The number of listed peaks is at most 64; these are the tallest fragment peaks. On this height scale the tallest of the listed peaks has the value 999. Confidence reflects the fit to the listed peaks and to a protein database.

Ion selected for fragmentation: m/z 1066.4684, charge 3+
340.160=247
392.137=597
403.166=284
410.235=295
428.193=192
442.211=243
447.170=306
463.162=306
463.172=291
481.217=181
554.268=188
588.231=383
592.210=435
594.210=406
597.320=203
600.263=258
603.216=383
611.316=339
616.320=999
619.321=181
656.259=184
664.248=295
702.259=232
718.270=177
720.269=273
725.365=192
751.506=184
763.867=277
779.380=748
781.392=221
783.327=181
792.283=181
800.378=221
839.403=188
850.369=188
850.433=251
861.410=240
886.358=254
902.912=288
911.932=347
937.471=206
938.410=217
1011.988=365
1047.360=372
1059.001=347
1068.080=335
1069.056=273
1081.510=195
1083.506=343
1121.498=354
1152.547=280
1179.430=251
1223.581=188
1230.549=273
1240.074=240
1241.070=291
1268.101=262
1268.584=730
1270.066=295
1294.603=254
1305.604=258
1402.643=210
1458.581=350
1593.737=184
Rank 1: (ac)-MM(ox)AAEAGSEEGGPVTAGAGGGGAAAGSSAYPAVC(pam)R - 55%; alternatively (ac)-M(ox)MAAEAGSEEGGPVTAGAGGGGAAAGSSAYPAVC(pam)R - 45%
Too few site-determining ions to place the modification firmly.
Organism: Homo sapiens
Labelled peaks, assuming the first: 392.137 (b3) | 442.211 (internal PAVC(pam)) | 463.172 (b4) | 592.210 (b5) | 616.320 (y5) | 702.259 (b7-H2O) | 720.269 (b7) | 779.380 (y6) | 850.433 (y7) | 861.410 (y20++) | 902.912 (y21-H2O++) | 911.932 (y21++) | 937.471 (y8) | 1047.360 (b10-H2O) | 1081.510 (y10) | 1152.547 (y11) | 1179.430 (b12) | 1223.581 (y12) | 1230.549 (y28-H2O++) | 1268.101 (y29++) | 1294.603 (y13) | 1458.581 (b15-H2O) | 1593.737 (y18)

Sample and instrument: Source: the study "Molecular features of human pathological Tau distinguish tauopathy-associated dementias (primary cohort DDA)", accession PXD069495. Sample species: Homo sapiens. Sample details: material: cerebral cortex; clinical group: chronic traumatic encephalopathy; extract: sarkosyl-insoluble fraction. Protein digestion was performed with trypsin. Instrument: timsTOF Pro.